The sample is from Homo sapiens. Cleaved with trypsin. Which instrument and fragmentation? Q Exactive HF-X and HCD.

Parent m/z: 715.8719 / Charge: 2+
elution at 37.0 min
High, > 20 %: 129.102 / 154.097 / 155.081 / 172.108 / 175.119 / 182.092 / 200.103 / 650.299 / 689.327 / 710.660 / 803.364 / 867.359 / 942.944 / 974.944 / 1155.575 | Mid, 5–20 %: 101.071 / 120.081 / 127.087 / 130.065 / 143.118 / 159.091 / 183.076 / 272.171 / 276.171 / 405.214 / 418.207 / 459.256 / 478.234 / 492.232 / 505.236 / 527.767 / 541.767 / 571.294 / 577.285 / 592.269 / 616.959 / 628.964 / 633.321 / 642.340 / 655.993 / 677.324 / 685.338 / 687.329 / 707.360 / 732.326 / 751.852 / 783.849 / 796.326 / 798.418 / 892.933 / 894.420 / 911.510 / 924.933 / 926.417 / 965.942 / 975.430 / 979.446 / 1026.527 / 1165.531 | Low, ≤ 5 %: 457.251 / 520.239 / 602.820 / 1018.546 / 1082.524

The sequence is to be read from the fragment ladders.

The precursor ion (m/z 715.8719, charge 2+) has a neutral mass of 1429.729 Da.

Reading from the C-terminal end, the y series starts at water plus a proton (19.018):
y1 175.119: +156.101 = R
y2 272.171: +97.052 = P
y4 457.251: +185.080 = tentatively A + N, or G + Q, order unknown
y5 571.294: +114.043 = N
y6 685.338: +114.044 = N
y7 798.418: +113.080 = L/I
y8 911.510: +113.092 = L/I
y9 1026.527: +115.017 = D
y10 1155.575: +129.048 = E
From the end of the y ladder to the whole peptide (MH+): 275.16 = tentatively F + K, order unknown

Start at 1.007 (a proton) and follow the b series from the N-terminus:
b2 276.171: +275.164 = tentatively F + K, order unknown
b3 405.214: +129.043 = E
b4 520.239: +115.025 = D
b5 633.321: +113.082 = L/I

Result: <gap 275.164>EDLLNN<gap 185.080>PR, incomplete where a mass is shown. L stands for leucine or isoleucine, which have the same mass.

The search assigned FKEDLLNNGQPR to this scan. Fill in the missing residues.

FK weighs 275.163, for the gap of 275.164.
GQ weighs 185.080, for the gap of 185.080.
Calculated mass 1429.731 Da; observed 1429.729 Da.

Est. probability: 99%
Interpreted peaks:
  101.071 Q immonium
  120.081 F immonium
  175.119 y1
  272.171 y2
  276.171 b2
  405.214 b3
  457.251 y4
  520.239 b4
  571.294 y5
  633.321 b5
  642.340 y11 2+
  685.338 y6
  707.360 p-NH3 2+
  798.418 y7
  911.510 y8
  1026.527 y9
  1155.575 y10